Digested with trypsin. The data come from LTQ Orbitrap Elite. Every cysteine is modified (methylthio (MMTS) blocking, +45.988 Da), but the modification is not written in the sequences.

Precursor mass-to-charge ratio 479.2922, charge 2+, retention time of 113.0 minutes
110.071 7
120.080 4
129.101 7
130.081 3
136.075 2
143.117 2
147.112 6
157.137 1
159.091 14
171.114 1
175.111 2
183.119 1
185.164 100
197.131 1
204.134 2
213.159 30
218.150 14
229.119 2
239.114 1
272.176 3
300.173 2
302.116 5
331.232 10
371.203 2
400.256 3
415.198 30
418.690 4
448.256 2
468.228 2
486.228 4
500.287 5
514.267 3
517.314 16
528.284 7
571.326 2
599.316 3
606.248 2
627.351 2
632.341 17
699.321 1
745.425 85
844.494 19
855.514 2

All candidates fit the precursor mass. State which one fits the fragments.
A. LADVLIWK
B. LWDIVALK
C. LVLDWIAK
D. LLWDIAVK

Which one? C, LVLDWIAK. Matched b and y ions: 2 for A, 7 for B, 9 for C and 3 for D.

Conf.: 99%
Peaks accounted for: y1 147.112 | y2 218.150 | y3 331.232 | y4 517.314 | y5 632.341 | y6 745.425 | y7 844.494 | b2 213.159 | b5 627.351 | y1-H2O 129.101 | y4-NH3 500.287 | a2 185.164 | internal LD 229.119 | internal WI-CO 272.176 | internal WI 300.173 | internal DW 302.116 | internal LDW 415.198 | internal VLDW 514.267 | internal LDWI 528.284 | imm W 159.091